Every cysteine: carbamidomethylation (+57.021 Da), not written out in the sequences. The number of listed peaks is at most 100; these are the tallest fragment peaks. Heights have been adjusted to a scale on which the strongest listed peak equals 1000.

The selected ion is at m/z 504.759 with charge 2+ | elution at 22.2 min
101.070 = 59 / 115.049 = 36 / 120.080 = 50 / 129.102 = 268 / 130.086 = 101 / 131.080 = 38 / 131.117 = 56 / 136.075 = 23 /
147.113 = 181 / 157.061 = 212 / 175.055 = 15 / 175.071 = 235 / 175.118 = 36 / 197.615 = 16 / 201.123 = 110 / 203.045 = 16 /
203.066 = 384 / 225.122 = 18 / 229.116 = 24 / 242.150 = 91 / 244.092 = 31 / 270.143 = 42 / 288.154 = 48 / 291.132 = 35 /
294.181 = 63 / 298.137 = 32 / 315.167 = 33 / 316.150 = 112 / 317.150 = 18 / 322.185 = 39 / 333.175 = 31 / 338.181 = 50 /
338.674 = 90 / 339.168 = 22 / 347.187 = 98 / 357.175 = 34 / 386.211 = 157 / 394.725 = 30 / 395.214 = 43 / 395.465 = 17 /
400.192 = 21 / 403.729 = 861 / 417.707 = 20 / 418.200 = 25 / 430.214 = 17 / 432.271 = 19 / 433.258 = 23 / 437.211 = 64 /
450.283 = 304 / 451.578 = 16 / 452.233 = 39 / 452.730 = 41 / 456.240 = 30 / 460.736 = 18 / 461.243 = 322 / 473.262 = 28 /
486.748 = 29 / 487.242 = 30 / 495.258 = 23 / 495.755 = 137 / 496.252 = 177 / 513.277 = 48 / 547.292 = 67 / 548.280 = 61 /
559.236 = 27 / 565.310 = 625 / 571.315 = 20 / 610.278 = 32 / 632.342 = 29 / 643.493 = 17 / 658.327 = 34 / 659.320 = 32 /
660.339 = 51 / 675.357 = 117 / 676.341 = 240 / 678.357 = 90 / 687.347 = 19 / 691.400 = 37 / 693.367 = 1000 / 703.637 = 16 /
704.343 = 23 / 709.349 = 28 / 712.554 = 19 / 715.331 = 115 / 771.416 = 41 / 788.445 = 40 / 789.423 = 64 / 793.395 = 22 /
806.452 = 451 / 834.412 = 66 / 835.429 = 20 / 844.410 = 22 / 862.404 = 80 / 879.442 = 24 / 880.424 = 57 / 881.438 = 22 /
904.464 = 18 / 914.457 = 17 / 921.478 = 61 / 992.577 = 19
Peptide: SDLQDRFK (confidence 99%)
Modified residues: none
Chemical formula: C43H69N13O15
Explained intensity: 77%
Observed mass: 1007.503 Da
Order taken from the database: none
What each peak is:
147.11	y1
294.18	y2
450.28	y3
565.31	y4
693.37	y5
347.19	y5^2
806.45	y6
403.73	y6^2
921.48	y7
461.24	y7^2
203.07	b2
316.15	b3
559.24	b5
715.33	b6
862.40	b7
129.10	y1-H2O
130.09	y1-NH3
432.27	y3-H2O
433.26	y3-NH3
548.28	y4-NH3
675.36	y5-H2O
676.34	y5-NH3
338.18	y5-H2O^2
338.67	y5-NH3^2
788.45	y6-H2O
789.42	y6-NH3
394.73	y6-H2O^2
395.21	y6-NH3^2
452.23	y7-H2O^2
452.73	y7-NH3^2
298.14	b3-H2O
175.07	a2
288.15	a3
834.41	a7
495.76	precursor-H2O^2
201.12	int DL-CO
229.12	int DL
242.15	int LQ
244.09	int QD
357.18	int DLQ
400.19	int QDR
513.28	int LQDR
101.07	Imm-Q
120.08	Imm-F

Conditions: Conditions of this sample: run type: standard. Dissociation method: HCD. The sample consists of synthetic peptides.